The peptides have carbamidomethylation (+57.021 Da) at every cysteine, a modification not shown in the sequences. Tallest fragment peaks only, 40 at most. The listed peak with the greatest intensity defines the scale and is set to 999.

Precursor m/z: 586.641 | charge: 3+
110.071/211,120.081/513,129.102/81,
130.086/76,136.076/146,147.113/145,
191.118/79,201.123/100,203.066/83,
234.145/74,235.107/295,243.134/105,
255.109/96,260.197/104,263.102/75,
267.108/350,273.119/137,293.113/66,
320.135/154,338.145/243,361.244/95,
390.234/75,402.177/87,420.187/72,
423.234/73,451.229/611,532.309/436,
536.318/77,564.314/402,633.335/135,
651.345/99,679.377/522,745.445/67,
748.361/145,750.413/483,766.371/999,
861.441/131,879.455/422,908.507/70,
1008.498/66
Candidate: HEALLSDLEAFGNTIK
Estimated confidence: near certain
Also possible: n/a
Modified residues: none
Formula: C78H124N20O26
Matched intensity: 87%
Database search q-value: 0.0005
Stretches of unproven order: H1-E2, G12-N13
Peak annotations: {"imm. H": 110.07, "imm. F": 120.08, "y_1-H2O": 129.10, "y_1-NH3": 130.09, "y_1": 147.11, "internal LS": 201.12, "internal SD": 203.07, "internal LE": 243.13, "internal GNT-H2O": 255.11, "y_2": 260.20, "b_2": 267.11, "internal GNT": 273.12, "b_3-H2O": 320.14, "b_3": 338.15, "y_3": 361.24, "internal FGNT": 420.19, "a_4": 423.23, "b_4": 451.23, "y_5": 532.31, "a_5": 536.32, "b_5": 564.31, "b_6-H2O": 633.34, "b_6": 651.35, "y_6": 679.38, "b_7-H2O": 748.36, "y_7": 750.41, "b_7": 766.37, "b_8-H2O": 861.44, "b_8": 879.46, "b_9": 1008.50}

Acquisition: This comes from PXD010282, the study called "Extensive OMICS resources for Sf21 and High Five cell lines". The study's record names Spodoptera frugiperda and Trichoplusia ni. The sample: strain: Sf21; material: cells; extract: tryptic peptides, high pH reversed-phase prefractionated; method: MaxQuant Andromeda peak list, HCD FTMS. Proteins were cut into peptides with trypsin. Charge deconvolution was applied to those fragments whose charge was readable.